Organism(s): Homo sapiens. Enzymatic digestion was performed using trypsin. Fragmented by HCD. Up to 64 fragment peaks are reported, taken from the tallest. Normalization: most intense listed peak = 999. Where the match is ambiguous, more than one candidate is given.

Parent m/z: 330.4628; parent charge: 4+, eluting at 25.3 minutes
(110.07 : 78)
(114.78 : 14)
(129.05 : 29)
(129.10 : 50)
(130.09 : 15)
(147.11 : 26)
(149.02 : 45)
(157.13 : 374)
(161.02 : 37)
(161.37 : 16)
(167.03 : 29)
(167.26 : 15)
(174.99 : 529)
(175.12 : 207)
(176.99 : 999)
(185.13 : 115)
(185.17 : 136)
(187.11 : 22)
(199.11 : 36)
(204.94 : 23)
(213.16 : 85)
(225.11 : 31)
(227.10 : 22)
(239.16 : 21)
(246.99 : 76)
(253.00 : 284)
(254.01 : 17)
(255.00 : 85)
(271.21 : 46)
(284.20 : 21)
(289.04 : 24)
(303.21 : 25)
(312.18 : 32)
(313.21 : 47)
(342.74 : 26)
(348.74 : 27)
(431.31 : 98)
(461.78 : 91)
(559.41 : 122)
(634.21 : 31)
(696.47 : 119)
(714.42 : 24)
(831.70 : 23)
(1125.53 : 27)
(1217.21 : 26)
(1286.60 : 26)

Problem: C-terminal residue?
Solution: R (arginine).

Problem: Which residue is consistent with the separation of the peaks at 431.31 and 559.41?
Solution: Taking the difference yields 128.10, in agreement with lysine (K), residue mass 128.09.

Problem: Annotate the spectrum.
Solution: y1 +R (175.12); y2 +K (303.21); y3 +K (431.31); y4 +K (559.41); y5 +H (696.47); y5++ (348.74); y7++ +PE (461.78); b2 +VL (213.16); b3 +A (284.20); a2 (185.17); H immonium (110.07)

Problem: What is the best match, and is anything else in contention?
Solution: VLALPEHKKKR (0.99)

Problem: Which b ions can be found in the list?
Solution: b2 and b3.

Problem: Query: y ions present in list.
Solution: y1, y2, y3, y4, y5 and y7.

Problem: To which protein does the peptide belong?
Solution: Homeobox protein TGIF2LX (TGIF2LX, Q8IUE1), residues 43 to 53; it is shared, with other genes numbering 1.